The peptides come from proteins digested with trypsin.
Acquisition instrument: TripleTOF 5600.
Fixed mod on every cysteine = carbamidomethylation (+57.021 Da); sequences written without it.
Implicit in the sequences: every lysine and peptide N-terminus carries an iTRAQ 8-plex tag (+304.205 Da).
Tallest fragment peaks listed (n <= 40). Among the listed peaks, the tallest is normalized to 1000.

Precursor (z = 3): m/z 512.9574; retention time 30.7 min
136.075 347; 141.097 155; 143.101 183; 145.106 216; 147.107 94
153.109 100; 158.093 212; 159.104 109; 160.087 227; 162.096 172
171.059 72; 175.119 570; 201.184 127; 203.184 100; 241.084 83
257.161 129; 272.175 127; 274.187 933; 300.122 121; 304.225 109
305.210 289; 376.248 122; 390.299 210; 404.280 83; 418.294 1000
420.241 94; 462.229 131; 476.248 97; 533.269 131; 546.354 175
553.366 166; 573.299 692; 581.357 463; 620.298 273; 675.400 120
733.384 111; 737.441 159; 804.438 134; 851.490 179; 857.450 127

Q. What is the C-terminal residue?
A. R, that is, arginine.

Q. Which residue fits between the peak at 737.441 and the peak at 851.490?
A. Taking the difference yields 114.049, in agreement with asparagine (N), residue mass 114.043.

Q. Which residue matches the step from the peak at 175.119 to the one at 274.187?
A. For a gap of 99.068, the match is valine (V), with residue mass 99.068.

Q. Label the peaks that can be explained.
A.
175.119: y1
274.187: y2
476.248: y4
573.299: y5
857.450: y8
418.294: b1
581.357: b2
737.441: b4
851.490: b5
158.093: y1-17
257.161: y2-17
390.299: a1
553.366: a2
136.075: immonium Y
305.210: whole tag

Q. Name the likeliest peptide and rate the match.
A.
#1 IYVGNLPSDVR: secure, 99%

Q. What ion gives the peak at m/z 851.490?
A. m/z 851.490 is b5: the first 5 residues (IYVGN), charge 1+.

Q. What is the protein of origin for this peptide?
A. Serine/arginine-rich splicing factor 9 (Srsf9, Q9D0B0), residues 17 to 27.

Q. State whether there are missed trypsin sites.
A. Count: 0.